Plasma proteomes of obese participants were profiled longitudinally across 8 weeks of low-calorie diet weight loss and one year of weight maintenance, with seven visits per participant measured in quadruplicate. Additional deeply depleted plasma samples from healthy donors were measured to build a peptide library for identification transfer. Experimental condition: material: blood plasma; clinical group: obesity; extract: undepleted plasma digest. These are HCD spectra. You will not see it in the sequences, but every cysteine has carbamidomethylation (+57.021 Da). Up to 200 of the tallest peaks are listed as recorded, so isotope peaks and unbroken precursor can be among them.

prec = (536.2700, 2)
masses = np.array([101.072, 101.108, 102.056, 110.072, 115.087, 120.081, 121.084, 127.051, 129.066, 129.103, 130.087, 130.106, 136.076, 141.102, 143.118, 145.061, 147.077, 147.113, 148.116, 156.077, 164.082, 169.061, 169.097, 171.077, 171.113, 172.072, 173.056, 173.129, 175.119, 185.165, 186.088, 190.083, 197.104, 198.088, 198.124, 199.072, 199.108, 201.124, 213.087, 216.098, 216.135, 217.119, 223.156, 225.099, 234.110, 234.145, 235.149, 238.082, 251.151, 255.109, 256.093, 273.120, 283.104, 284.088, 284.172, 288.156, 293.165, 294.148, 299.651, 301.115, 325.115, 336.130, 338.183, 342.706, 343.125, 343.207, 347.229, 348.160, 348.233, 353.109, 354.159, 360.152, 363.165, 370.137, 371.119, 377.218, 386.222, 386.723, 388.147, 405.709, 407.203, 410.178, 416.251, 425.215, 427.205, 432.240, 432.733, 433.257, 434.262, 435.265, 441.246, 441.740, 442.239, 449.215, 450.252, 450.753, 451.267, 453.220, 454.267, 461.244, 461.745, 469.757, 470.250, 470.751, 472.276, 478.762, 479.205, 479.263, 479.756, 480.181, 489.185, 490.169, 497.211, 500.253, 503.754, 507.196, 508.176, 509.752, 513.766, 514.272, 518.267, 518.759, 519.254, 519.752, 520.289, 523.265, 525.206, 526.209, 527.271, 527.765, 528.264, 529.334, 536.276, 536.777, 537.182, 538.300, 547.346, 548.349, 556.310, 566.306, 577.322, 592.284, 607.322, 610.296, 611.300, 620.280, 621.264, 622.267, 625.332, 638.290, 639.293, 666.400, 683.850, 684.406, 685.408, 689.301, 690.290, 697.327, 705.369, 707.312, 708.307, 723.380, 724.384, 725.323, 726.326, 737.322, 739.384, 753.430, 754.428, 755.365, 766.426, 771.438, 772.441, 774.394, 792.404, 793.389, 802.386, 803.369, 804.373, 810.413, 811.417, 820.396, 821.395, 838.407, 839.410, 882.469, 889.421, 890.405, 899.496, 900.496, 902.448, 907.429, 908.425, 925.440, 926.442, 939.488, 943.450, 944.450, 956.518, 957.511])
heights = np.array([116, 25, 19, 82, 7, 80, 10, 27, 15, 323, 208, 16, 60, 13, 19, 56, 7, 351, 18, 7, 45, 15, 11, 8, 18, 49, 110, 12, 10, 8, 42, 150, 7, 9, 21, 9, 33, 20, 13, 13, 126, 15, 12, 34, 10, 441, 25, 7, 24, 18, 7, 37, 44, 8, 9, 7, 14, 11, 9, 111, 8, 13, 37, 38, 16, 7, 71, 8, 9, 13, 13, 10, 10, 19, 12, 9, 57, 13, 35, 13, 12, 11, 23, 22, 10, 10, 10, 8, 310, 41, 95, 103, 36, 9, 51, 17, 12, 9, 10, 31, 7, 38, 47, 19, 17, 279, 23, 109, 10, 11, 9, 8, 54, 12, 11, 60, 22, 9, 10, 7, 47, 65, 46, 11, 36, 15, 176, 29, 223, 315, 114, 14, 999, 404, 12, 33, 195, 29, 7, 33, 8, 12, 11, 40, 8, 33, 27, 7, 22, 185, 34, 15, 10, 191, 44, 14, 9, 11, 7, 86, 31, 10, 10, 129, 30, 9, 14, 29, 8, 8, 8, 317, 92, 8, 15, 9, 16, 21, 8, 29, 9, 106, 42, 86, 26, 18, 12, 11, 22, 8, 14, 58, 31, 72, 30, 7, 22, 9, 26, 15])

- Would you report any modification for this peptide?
  Yes, record deamidation on N1.

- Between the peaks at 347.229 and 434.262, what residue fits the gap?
  They sit 87.033 apart, and that matches serine (S) (residue mass 87.032).

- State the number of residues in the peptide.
  10 amino acid residues.

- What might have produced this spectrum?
  N(deam)GQSHISLSK - 0.90

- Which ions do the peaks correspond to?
    101.072 imm. Q
  101.108 imm. K
  110.072 imm. H
  129.103 y1-18
  130.087 y1-17
  130.106 y1-18 M+1
  145.061 a2
  147.113 y1
  148.116 y1 M+1
  173.056 b2
  173.129 int IS-28
  186.088 int GQ
  197.104 int SH-28
  198.088 int QS-18
  201.124 int IS
  216.098 int QS
  216.135 y2-18
  217.119 y2-17
  223.156 int HI-28
  225.099 int SH
  234.145 y2
  235.149 y2 M+1
  251.151 int HI
  273.120 a3
  283.104 b3-18
  284.088 b3-17
  288.156 int SLS
  301.115 b3
  338.183 int SHI
  342.706 y6^2+
  343.207 y6^2+ M+1
  347.229 y3
  348.233 y3 M+1
  354.159 b7-18^2+
  360.152 a4
  363.165 b7^2+
  370.137 b4-18
  371.119 b4-17
  377.218 y7-18^2+
  386.222 y7^2+
  386.723 y7^2+ M+1
  388.147 b4
  410.178 int GQSH
  416.251 y4-18
  425.215 int SHIS
  434.262 y4
  435.265 y4 M+1
  441.246 y8-18^2+
  441.740 y8-17^2+
  442.239 y8-17^2+ M+1
  450.252 y8^2+
  450.753 y8^2+ M+1
  451.267 int HISL
  469.757 y9-18^2+
  470.250 y9-17^2+
  470.751 y9-17^2+ M+1
  478.762 y9^2+
  479.263 y9^2+ M+1
  497.211 a5
  507.196 b5-18
  508.176 b5-17
  525.206 b5
  526.209 b5 M+1
  527.271 p-18^2+
  527.765 p-17^2+
  528.264 p-17^2+ M+1
  529.334 y5-18
  536.276 p^2+
  536.777 p^2+ M+1
  547.346 y5
  548.349 y5 M+1
  610.296 a6
  611.300 a6 M+1
  620.280 b6-18
  621.264 b6-17
  622.267 b6-17 M+1
  638.290 b6
  639.293 b6 M+1
  666.400 y6-18
  684.406 y6
  685.408 y6 M+1
  697.327 a7
  707.312 b7-18
  725.323 b7
  726.326 b7 M+1
  753.430 y7-18
  754.428 y7-18 M+1
  771.438 y7
  772.441 y7 M+1
  810.413 a8
  811.417 a8 M+1
  820.396 b8-18
  821.395 b8-18 M+1
  838.407 b8
  839.410 b8 M+1
  882.469 y8-17
  899.496 y8
  900.496 y8 M+1
  907.429 b9-18
  908.425 b9-18 M+1
  925.440 b9
  926.442 b9 M+1
  939.488 y9-17
  956.518 y9